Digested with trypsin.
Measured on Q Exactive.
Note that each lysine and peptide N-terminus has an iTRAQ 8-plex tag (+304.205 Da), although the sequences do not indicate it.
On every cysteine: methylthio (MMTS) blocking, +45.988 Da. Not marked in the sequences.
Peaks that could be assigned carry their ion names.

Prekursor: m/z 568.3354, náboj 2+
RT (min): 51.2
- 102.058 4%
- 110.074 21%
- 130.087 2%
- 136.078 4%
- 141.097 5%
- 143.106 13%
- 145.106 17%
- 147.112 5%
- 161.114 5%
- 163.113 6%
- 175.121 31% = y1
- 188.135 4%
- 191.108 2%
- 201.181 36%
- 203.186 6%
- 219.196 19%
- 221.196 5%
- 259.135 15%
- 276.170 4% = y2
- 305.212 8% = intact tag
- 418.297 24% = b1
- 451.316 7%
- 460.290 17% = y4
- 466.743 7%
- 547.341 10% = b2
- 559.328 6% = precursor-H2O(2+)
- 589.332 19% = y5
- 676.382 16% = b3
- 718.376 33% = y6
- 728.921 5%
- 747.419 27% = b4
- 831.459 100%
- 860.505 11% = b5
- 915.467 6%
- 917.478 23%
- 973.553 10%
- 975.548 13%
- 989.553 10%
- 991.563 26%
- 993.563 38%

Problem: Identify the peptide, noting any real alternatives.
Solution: LEEAITR
Chance of being right: 0.99

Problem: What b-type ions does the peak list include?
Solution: b1, b2, b3, b4 and b5.

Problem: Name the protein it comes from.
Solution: 26S proteasome non-ATPase regulatory subunit 1 homolog (Lalb_Chr09g0330731, A0A6A4Q1H1, Lupinus albus), residues 168 to 174 (not unique: other genes encoding it, 4).

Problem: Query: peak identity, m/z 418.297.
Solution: The ion b1 accounts for m/z 418.297: the first residue (L), charge 1+.